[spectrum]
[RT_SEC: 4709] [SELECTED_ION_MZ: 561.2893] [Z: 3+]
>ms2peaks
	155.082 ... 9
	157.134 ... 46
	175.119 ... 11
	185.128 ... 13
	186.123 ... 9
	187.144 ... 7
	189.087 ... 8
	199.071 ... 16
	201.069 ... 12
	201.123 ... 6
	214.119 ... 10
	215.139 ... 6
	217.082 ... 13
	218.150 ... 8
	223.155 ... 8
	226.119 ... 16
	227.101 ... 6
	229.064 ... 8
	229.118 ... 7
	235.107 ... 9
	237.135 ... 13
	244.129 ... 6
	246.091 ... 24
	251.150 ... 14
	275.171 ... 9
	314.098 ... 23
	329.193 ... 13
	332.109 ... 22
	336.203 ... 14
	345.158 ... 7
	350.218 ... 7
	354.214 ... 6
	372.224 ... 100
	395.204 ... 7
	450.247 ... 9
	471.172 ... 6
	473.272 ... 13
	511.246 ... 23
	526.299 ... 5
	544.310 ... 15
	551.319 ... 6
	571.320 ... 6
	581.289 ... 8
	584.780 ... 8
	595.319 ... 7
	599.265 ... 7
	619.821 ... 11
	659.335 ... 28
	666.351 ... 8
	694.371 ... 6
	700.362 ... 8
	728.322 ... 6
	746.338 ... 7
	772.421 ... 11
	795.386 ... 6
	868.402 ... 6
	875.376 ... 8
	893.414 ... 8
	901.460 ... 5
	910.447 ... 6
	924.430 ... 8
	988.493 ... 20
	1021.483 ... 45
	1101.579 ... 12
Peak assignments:
  372.224 y4
  659.335 y7
  246.091 b2
  988.493 y10
  226.119 PGA internal
  544.310 y6
  336.203 VVH internal
  473.272 y5
  1101.579 y11
  619.821 y12++
  772.421 y8
  275.171 y3
  450.247 NVVH internal
  229.064 b2-NH3
  893.414 b8-NH3
  218.150 y2
  581.289 b5
  345.158 b3
  350.218 VHL internal
  354.214 y4-H2O
  201.123 y2-NH3
  910.447 b8
  694.371 b6
  901.460 y9
  526.299 y6-H2O
Match: MNVVHLSELDATPGAK - firm
Modifications: none
Molecular formula: C72H120N20O24S
Protein's organism: Ruegeria pomeroyi
Observed mass: 1680.846 Da
Likely also present: TLGHLGC[+57.0215]EIEIEPGR (3+, m/z 560.95): y1 175.119, b2 215.139, y3 329.193, y5 571.320, y6 700.362, b8 868.402

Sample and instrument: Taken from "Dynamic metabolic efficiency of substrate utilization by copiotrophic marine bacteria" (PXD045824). Species in the dataset: Alteromonas macleodii and Ruegeria pomeroyi DSS-3. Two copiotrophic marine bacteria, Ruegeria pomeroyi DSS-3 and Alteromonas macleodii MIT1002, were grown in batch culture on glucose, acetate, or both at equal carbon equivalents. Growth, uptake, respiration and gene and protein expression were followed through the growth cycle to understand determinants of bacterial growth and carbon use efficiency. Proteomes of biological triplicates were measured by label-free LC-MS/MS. The digesting enzyme was trypsin. The instrument used was Orbitrap Fusion.